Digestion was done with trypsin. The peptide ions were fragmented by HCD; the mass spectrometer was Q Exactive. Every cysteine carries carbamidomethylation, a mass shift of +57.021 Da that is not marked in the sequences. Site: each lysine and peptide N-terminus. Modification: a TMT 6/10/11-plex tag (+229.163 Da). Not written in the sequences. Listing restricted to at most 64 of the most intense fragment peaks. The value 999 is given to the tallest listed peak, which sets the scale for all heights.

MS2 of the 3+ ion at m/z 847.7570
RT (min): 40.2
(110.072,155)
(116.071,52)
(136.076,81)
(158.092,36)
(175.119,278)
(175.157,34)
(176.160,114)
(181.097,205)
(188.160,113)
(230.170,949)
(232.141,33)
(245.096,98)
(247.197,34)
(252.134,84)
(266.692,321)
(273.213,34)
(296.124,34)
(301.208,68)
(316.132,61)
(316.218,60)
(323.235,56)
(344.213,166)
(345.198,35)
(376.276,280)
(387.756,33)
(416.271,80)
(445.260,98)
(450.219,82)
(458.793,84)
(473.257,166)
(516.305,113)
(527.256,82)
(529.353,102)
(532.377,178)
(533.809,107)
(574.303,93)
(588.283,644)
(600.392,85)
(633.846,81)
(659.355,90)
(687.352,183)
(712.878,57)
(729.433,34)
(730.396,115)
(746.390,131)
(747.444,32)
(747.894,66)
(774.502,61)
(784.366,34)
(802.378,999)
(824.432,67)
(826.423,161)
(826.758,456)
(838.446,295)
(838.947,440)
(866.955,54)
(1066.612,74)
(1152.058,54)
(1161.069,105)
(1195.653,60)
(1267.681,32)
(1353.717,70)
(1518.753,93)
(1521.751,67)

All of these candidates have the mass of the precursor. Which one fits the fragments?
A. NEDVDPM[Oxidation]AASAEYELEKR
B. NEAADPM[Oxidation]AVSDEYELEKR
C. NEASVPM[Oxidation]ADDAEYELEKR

Answer: A

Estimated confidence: firm
Identified fragments:
136.08: immonium Y
158.09: y1-NH3
175.12: y1
230.17: whole tag
245.10: internal-PM[Oxidation]
266.69: y2^2+
316.13: internal-PM[Oxidation]A
316.22: a1
344.21: b1
387.76: y4^2+
445.26: a2
473.26: b2
532.38: y2
533.81: y6^2+
588.28: b3
600.39: internal-LEK
633.85: y8^2+
659.36: a4
687.35: b4
712.88: y10^2+
729.43: internal-ELEK
774.50: y4
784.37: b5-H2O
802.38: b5
826.42: precursor-CH4SO^3+
826.76: precursor-CH4SO^3+ iso1
1066.61: y6
1195.65: y7
1353.72: y9